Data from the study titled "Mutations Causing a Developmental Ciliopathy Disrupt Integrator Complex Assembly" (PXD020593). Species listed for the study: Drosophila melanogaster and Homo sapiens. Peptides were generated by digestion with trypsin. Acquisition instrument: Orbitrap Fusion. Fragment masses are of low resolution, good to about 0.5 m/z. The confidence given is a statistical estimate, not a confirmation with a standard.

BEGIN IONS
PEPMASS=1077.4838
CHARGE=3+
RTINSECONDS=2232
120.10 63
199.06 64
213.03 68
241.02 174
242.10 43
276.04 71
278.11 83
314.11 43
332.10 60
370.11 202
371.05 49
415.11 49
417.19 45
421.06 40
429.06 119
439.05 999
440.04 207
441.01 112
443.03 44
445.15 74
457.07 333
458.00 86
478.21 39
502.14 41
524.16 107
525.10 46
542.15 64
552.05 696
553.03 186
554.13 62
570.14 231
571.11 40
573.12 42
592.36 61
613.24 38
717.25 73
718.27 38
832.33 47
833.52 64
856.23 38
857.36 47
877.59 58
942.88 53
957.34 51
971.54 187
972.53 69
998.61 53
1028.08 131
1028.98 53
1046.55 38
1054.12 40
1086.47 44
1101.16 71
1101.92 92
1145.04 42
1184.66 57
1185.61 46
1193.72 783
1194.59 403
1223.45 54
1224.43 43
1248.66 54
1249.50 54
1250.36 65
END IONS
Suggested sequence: C[+39.9949]PESLFQPSFLGMEAC[+57.0215]GIHETTYNSIMK
Estimated probability: 0.75
Precursor neutral mass: 3229.430 Da
Labelled peaks: 120.10 [Imm-F] | 213.03 [a2] | 241.02 [b2] | 278.11 [y2] | 370.11 [b3] | 371.05 [b3 M+1] | 429.06 [a4] | 439.05 [b4-H2O] | 440.04 [b4-H2O M+1] | 457.07 [b4] | 458.00 [b4 M+1] | 478.21 [y4] | 570.14 [b5] | 571.11 [b5 M+1] | 592.36 [y5] | 717.25 [b6] | 718.27 [b6 M+1] | 877.59 [y15²⁺] | 942.88 [y16²⁺] | 957.34 [y8] | 971.54 [y17²⁺] | 1028.08 [y18²⁺] | 1086.47 [y9] | 1101.92 [y19²⁺] | 1145.04 [y20²⁺] | 1193.72 [y21²⁺] | 1223.45 [y10] | 1224.43 [y10 M+1]